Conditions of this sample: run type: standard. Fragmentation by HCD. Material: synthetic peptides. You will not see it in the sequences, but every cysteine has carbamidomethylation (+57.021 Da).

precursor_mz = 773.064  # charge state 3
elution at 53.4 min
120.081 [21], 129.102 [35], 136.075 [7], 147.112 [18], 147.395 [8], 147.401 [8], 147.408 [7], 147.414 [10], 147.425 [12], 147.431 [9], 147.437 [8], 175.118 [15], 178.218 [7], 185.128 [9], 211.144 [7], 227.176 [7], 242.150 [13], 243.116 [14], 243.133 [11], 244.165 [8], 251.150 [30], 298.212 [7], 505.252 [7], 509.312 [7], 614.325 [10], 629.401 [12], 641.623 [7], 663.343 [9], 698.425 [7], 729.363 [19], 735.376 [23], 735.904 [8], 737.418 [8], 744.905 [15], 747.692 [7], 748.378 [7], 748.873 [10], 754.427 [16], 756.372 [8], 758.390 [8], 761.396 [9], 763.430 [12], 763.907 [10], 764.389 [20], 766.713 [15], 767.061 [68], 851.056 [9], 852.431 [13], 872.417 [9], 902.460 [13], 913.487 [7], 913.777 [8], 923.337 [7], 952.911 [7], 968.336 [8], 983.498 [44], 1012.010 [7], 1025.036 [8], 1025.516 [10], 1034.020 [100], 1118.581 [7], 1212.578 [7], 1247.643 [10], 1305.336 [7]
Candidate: IHTYVYEFIYLVRDCGIR
Confidence in the match: strong
Modifications: only the fixed ones
Cleavages seen: 5 of 17
Precursor neutral mass: 2316.170 Da
Order not fixed by the main ion series: I1-H2, Y4-V5, Y6-D14, C15-I17
What each peak is: 120.081: Imm-F | 136.075: Imm-Y | 175.118: y1 | 251.150: b2 | 505.252: y4 | 614.325: b5 | 767.061: prec-H2O^3 | 852.431: y13^2 | 983.498: y15^2 | 1025.516: y16-NH3^2 | 1034.020: y16^2